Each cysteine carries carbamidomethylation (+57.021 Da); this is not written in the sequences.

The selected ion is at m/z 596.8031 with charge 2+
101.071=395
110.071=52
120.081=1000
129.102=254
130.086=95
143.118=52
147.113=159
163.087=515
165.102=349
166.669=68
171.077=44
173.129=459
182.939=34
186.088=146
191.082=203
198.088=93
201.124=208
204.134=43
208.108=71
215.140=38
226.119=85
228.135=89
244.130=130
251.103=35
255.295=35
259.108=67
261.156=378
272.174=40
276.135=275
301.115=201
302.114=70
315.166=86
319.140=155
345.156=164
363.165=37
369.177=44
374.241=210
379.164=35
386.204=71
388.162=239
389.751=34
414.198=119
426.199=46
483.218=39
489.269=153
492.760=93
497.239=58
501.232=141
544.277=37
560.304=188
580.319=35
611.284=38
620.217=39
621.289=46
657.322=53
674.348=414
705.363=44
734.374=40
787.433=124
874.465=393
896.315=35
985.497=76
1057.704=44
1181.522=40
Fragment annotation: 147.113 [y1] | 261.156 [y2] | 374.241 [y3] | 489.269 [y4] | 560.304 [y5] | 674.348 [y6] | 787.433 [y7] | 874.465 [y8] | 191.082 [b1] | 319.140 [b2] | 129.102 [y1-H2O] | 130.086 [y1-NH3] | 244.130 [y2-NH3] | 657.322 [y6-NH3] | 985.497 [y9-NH3] | 492.760 [y9-H2O²⁺] | 302.114 [b2-NH3] | 388.162 [b3-H2O] | 163.087 [a1] | 173.129 [int SL-CO] | 186.088 [int NA] | 201.124 [int SL] | 228.135 [int LN] | 301.115 [int NAD] | 315.166 [int SLN] | 386.204 [int SLNA] | 414.198 [int LNAD] | 101.071 [immonium Q] | 120.081 [immonium F]
Best match: [Carbamyl]-FQSLNADINK [99%]
Elemental formula: C51H81N15O18; Matched intensity: 74%; Bond coverage: 9 of 9; Protein: Leukocyte elastase inhibitor (SERPINB1, P30740); Protein positions: 70-79; Organism: Homo sapiens; Order taken from the database: none

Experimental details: The specimen is from Homo sapiens. Sample details: clinical group: histologically normal; time: adult; material: esophagus; extract: basic reversed-phase peptide fractionation; method: basic reversed-phase fractionation, LTQ Orbitrap Velos; fraction: 07. The digestion used trypsin. How were the ions fragmented? By HCD.